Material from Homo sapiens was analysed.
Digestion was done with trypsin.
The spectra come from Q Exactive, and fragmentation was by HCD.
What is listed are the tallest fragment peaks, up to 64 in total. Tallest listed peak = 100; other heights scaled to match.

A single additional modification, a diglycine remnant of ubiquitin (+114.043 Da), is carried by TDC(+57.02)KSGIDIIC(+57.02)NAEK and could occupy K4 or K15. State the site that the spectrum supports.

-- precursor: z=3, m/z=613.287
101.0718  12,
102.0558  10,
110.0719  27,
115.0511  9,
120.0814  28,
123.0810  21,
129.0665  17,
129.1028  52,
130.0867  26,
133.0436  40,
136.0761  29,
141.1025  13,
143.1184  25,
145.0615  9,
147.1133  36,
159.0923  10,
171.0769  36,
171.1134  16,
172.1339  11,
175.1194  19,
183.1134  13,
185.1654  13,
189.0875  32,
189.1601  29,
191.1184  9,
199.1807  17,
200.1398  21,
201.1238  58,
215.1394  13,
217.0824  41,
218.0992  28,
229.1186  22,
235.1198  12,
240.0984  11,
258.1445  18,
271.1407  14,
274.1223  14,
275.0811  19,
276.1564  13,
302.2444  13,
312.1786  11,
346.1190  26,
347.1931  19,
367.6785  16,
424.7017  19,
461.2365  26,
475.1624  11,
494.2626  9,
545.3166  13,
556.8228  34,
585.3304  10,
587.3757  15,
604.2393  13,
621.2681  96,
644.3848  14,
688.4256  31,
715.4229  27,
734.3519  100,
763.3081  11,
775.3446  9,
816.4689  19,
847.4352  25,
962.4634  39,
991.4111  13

With the modification on K4 there is a fit to y5 at 621.2681, y6 at 734.3519 and y8 at 962.4634; with it on K15 there is not. With the modification at K4, the peptide reads TDC(+57.02)K(+114.04)SGIDIIC(+57.02)NAEK.

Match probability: 0.99
Ions assigned: 734.3519 y6; 621.2681 y5; 129.1028 y1-H2O; 217.0824 b2; 133.0436 imm(C(cam)); 962.4634 y8; 147.1133 y1; 189.0875 a2; 346.1190 int(C(+57.02)NA); 461.2365 y4; 130.0867 y1-NH3; 847.4352 y7; 347.1931 y3; 258.1445 y2-H2O; 367.6785 y6²⁺; 991.4111 b8; 276.1564 y2; 604.2393 y5-NH3; 475.1624 int(C(+57.02)NAE); 763.3081 b6; 102.0558 imm(E)